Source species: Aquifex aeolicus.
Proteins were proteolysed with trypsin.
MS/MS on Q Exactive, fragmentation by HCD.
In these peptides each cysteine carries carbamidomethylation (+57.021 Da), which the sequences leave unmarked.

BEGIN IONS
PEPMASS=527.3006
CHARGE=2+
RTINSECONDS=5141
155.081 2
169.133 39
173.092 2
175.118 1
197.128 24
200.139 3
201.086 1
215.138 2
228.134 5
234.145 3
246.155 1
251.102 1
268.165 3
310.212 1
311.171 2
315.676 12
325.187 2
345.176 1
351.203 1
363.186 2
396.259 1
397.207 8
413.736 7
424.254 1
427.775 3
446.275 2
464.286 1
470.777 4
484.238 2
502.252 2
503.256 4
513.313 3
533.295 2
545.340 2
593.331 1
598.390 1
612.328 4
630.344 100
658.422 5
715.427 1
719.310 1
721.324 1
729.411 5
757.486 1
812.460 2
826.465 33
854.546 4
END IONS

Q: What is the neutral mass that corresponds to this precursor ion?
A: Taking the proton mass 1.00728 off the m/z and then multiplying by 2 gives 1052.587 Da.

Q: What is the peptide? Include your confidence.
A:
1. GGIPVPGIESK (99%)

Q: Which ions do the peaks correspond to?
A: y2 +SK at 234.145 | y3 +E at 363.186 | y5 +GI at 533.295 | y6 +P at 630.344 | y6^2 at 315.676 | y7 +V at 729.411 | y8 +P at 826.465 | y8^2 at 413.736 | b3 +GGI at 228.134 | b4 +P at 325.187 | b5 +V at 424.254 | y3-18 at 345.176 | y6-18 at 612.328 | a3 at 200.139 | a5 at 396.259 | internal PG at 155.081 | internal PV-28 at 169.133 | internal PV at 197.128 | internal GIP at 268.165 | internal IPV at 310.212 | internal PVPG at 351.203 | internal PGIE at 397.207 | internal PVPGI at 464.286 | internal PGIES at 484.238 | internal PVPGIE at 593.331

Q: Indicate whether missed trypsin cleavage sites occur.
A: Count: 0.

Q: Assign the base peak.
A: The peak at m/z 630.344 is y6: the last 6 residues (PGIESK), charge 1+.